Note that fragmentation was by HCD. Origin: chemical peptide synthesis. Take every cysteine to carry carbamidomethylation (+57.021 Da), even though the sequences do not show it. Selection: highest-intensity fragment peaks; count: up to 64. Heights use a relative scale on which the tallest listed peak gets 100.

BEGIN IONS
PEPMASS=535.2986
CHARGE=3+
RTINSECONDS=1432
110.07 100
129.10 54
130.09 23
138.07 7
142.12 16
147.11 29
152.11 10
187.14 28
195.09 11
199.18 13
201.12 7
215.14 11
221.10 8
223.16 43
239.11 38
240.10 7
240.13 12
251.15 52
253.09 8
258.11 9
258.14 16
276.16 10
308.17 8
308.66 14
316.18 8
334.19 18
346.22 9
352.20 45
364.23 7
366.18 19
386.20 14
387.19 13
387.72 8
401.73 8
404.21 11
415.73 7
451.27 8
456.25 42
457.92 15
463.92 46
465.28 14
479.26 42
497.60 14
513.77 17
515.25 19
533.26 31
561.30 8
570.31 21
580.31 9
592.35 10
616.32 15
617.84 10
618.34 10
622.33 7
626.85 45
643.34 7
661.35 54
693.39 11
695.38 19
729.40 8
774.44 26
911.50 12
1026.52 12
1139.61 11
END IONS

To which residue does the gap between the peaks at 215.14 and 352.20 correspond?
Here the gap is 137.06, a match for histidine (H) with its residue mass of 137.06.

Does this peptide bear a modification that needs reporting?
Nope.

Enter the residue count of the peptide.
13 residues in total.

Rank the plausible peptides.
LTHLIDHLKEQEK
Confidence: 99%
Other candidates: n/a

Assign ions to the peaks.
Imm-H 110.07 | y1-H2O 129.10 | y1-NH3 130.09 | y1 147.11 | a2 187.14 | b2 215.14 | int TH-H2O 221.10 | int HL-CO 223.16 | int TH 239.11 | int EQ-H2O 240.10 | int HL 251.15 | int DH 253.09 | int EQ 258.11 | y2-H2O 258.14 | y2 276.16 | b3-H2O 334.19 | b3 352.20 | int HLI 364.23 | int IDH 366.18 | y3-H2O 386.20 | y3-NH3 387.19 | y6++ 387.72 | y3 404.21 | b7++ 415.73 | y7++ 456.25 | y11+++ 463.92 | b4 465.28 | int HLID 479.26 | y12+++ 497.60 | y8++ 513.77 | y4-H2O 515.25 | y4 533.26 | y9-H2O++ 561.30 | y9++ 570.31 | y10-H2O++ 617.84 | y10-H2O++ 13C 618.34 | y10++ 626.85 | y5-H2O 643.34 | y5 661.35 | b6 693.39 | y11++ 695.38 | y6 774.44 | y7 911.50 | y8 1026.52 | y9 1139.61